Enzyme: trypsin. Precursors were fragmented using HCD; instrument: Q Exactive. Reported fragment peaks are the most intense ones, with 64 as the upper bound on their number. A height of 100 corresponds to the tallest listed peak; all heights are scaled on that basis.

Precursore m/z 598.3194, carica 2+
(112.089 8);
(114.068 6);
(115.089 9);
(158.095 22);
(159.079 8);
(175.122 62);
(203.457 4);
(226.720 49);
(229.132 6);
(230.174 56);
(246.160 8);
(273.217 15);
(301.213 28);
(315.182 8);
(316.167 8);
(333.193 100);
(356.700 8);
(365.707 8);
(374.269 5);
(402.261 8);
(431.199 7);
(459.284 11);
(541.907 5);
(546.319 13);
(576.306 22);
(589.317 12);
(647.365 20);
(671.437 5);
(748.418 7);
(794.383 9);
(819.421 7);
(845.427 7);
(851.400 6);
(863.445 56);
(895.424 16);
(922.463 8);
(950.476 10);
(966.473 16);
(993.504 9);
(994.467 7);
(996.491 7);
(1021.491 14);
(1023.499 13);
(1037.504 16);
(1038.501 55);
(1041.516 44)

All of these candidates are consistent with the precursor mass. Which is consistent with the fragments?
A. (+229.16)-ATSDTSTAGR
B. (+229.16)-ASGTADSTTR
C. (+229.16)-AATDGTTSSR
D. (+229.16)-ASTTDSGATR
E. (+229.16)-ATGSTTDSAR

Answer: E
The number of matched b and y ions is 6 for A, 6 for B, 4 for C, 4 for D and 13 for E.

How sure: firm
What each peak is: immonium R-NH3 = 112.089, y1-NH3+ = 158.095, int. TG = 159.079, y1+ = 175.122, y2-NH3+ = 229.132, intact tag = 230.174, y2+ = 246.160, a1+ = 273.217, b1+ = 301.213, y3-H2O+ = 315.182, y3-NH3+ = 316.167, y3+ = 333.193, a2+ = 374.269, b2+ = 402.261, y4-NH3+ = 431.199, b3+ = 459.284, b4+ = 546.319, precursor-H2O++ = 589.317, b5+ = 647.365, b6+ = 748.418, y8+ = 794.383, b7-H2O+ = 845.427, b7+ = 863.445, y9+ = 895.424, b8+ = 950.476